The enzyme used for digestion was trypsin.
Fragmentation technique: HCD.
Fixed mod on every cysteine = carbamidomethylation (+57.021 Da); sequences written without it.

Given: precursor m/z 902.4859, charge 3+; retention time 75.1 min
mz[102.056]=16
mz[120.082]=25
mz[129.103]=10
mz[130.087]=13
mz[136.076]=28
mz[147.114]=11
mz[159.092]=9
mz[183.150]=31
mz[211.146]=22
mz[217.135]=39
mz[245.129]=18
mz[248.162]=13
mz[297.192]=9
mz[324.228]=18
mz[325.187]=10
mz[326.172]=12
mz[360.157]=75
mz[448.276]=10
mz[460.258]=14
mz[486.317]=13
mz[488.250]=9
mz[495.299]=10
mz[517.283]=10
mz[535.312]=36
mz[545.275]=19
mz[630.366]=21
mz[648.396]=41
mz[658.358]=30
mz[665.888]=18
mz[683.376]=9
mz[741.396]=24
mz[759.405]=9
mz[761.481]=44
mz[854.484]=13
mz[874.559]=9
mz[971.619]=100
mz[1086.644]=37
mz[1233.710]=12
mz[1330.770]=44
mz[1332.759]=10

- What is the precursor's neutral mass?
  Neutral mass: 2704.436 Da; formula: (m/z − 1.00728) × 3.

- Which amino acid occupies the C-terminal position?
  Lysine (K).

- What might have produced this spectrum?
  YGGPLGITISGTEEPFDPIIISSLTK
Assignment confidence: 99%

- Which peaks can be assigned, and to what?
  {"102.056": "Imm-E", "120.082": "Imm-F", "129.103": "y1-H2O", "130.087": "y1-NH3", "136.076": "Imm-Y", "147.114": "y1", "183.150": "int PL-CO", "211.146": "int PL", "217.135": "int PF-CO", "245.129": "int PF", "248.162": "y2", "324.228": "int PII", "325.187": "int GGPL", "326.172": "int DPI", "360.157": "int PFD", "448.276": "y4", "460.258": "a5", "486.317": "y9(2+)", "488.250": "b5", "517.283": "a6", "535.312": "y5", "545.275": "b6", "630.366": "a7", "648.396": "y6", "658.358": "b7", "665.888": "y12(2+)", "683.376": "int PFDPII", "741.396": "b8-H2O", "759.405": "b8", "761.481": "y7", "854.484": "b9-H2O", "874.559": "y8", "971.619": "y9", "1086.644": "y10", "1233.710": "y11", "1330.770": "y12"}

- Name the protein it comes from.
  Glutamate receptor-interacting protein 1 (Grip1, Q925T6, Mus musculus), residues 678 to 703 (not unique: other genes encoding it, 1).

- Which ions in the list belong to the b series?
  b5, b6, b7 and b8.

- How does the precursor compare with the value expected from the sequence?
  theoretical_mz=902.4810; error=+5.5 ppm.

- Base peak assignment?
  mz=971.619; ion=y9; description=the last 9 residues (PIIISSLTK), charge 1+